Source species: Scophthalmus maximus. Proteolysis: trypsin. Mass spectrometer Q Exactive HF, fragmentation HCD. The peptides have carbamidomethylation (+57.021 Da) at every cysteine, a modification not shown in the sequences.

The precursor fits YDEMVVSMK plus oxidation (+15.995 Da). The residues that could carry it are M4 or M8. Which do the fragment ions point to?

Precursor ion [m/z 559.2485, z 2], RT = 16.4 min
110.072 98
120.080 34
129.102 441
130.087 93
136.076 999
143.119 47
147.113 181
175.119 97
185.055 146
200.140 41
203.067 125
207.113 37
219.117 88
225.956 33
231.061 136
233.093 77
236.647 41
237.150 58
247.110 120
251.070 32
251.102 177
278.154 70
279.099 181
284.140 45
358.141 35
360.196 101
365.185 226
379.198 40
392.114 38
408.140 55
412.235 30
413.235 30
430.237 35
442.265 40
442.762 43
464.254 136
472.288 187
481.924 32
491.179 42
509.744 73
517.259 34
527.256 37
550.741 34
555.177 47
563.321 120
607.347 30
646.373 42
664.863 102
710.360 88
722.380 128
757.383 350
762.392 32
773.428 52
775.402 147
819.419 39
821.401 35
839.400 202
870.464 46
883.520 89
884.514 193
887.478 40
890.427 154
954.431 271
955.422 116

Modified at M4: YDEM[Oxidation]VVSMK. Looking at y3 at 365.185, y4 at 464.254 and y5 at 563.321, the match is with M4, not with M8.

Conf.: 0.99
Identified fragments:
129.102,y1-H2O
130.087,y1-NH3
136.076,imm(Y)
147.113,y1
219.117,internal M[Oxidation]V-CO
247.110,internal M[Oxidation]V
251.102,a2
278.154,y2
279.099,b2
365.185,y3
392.114,internal DEM[Oxidation]
408.140,b3
464.254,y4
491.179,b4-CH4SO
550.741,parent-NH3++
555.177,b4
563.321,y5
710.360,y6
775.402,y7-CH4SO
839.400,y7
890.427,y8-CH4SO
954.431,y8